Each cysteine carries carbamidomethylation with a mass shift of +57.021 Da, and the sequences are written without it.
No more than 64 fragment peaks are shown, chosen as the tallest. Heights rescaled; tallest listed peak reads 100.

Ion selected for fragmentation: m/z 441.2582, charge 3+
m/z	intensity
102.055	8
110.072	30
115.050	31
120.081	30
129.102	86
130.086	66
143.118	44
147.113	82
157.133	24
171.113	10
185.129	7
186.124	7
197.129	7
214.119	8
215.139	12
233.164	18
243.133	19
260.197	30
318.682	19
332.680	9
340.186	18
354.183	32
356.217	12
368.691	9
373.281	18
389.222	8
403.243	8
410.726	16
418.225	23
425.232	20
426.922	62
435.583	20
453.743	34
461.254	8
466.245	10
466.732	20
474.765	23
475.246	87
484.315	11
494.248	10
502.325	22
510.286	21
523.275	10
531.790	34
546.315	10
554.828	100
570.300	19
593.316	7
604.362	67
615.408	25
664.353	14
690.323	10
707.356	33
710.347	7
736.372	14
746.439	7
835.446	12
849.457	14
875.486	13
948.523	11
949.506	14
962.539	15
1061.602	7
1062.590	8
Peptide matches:
* (carb)-AVAREHLELLK: very high
Molecular formula: C58H100N18O17 | Precursor error: +1.0 ppm | Matched intensity: 67% | Source protein: Aprataxin (APTX, Q7Z2E3) | Protein's organism: Homo sapiens | Order not fixed by the main ion series: A3-E5
Labelled peaks: Imm-E 102.055, Imm-H 110.072, b1+ 115.050, y1-H2O+ 129.102, y1-NH3+ 130.086, internal VA-CO 143.118, y1+ 147.113, internal VA 171.113, a2+ 186.124, b2+ 214.119, internal LE-CO 215.139, internal LE 243.133, y2+ 260.197, b6++ 354.183, internal LEL 356.217, y3+ 373.281, y10+++ 403.243, b7++ 410.726, prec-NH3+++ 435.583, b8-H2O++ 466.245, b8-NH3++ 466.732, b8++ 475.246, y4-H2O+ 484.315, internal AREH 494.248, y4+ 502.325, b9-NH3++ 523.275, b9++ 531.790, y9-NH3++ 546.315, y9++ 554.828, b5+ 570.300, y10++ 604.362, y5+ 615.408, b6+ 707.356

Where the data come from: The specimen is from Homo sapiens. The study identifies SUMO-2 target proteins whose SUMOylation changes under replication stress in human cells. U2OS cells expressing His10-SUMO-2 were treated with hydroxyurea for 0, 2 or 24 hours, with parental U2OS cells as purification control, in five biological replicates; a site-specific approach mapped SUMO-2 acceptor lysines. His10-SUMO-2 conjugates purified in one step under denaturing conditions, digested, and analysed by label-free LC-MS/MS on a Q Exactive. Conditions of this sample: strain: U2OS; treatment: hydroxyurea; time: 2 h; extract: His10-SUMO-2 conjugate purification (denaturing). The digest was prepared with trypsin. These are HCD spectra.